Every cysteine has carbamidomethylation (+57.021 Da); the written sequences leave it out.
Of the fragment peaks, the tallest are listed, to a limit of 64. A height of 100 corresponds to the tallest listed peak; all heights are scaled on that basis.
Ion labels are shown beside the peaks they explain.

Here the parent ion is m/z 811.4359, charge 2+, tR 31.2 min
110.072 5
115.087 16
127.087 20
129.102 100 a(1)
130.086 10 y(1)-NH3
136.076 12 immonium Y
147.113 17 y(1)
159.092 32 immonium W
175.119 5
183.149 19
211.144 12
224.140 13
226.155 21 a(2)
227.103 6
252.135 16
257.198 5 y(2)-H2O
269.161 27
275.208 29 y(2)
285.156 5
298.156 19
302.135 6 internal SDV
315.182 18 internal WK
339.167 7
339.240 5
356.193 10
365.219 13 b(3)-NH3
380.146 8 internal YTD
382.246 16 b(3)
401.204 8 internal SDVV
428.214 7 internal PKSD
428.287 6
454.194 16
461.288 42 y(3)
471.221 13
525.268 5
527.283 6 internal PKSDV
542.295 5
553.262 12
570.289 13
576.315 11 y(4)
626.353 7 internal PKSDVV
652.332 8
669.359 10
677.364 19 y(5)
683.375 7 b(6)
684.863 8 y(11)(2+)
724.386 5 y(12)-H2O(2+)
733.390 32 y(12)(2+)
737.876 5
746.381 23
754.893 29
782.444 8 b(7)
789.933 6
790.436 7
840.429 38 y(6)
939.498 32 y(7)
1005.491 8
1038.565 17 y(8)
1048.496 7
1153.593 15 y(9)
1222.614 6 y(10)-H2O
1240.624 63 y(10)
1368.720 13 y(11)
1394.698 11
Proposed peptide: (carb)-IPKSDVVYTDWKK (prob. 0.99)
Modifications: carbamylation on the N-terminus
Theoretical neutral mass: 1620.8512 Da
Mass error: +3.8 ppm
Explained intensity: 63%
Cleavages seen: 12 of 12
Taxon: Homo sapiens
Precursor neutral mass: 1620.857 Da
Residues whose order the peaks leave open: none

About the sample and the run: The material is from Homo sapiens. Protease: trypsin. The method of fragmentation was HCD.